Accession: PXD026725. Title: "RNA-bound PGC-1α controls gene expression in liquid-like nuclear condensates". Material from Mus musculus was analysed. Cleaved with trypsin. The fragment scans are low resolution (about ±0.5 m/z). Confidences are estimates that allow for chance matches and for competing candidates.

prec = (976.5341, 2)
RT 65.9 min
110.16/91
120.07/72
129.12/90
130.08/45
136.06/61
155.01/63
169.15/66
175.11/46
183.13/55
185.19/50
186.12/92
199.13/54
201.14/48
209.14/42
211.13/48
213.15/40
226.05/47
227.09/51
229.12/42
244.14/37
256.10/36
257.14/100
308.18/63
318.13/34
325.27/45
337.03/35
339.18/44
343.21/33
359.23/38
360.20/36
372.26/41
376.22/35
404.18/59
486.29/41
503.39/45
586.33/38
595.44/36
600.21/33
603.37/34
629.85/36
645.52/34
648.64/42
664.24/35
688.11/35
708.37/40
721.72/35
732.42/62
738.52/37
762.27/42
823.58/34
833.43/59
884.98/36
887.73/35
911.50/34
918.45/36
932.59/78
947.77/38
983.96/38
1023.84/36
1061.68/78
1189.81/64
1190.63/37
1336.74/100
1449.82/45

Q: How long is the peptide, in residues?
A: 18 residues in total.

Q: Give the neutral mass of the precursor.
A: The expression (m/z − 1.00728) × 2 evaluates to 1951.054 Da.

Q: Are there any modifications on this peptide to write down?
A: No.

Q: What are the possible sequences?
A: {"GQAFVIFKEVTSATNALR": "confident, 99%"}

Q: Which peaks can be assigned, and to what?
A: y1 (175.11); y3 (359.23); y6 (645.52); y7 (732.42); y8 (833.43); y9 (932.59); y10 (1061.68); y11 (1189.81); y11++ (595.44); y12 (1336.74); y13 (1449.82); b2 (186.12); b3 (257.14); b4 (404.18); b5 (503.39); b5-NH3 (486.29); a3 (229.12); imm F (120.07); y11 M+1 (1190.63)

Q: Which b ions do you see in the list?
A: b2, b3, b4 and b5.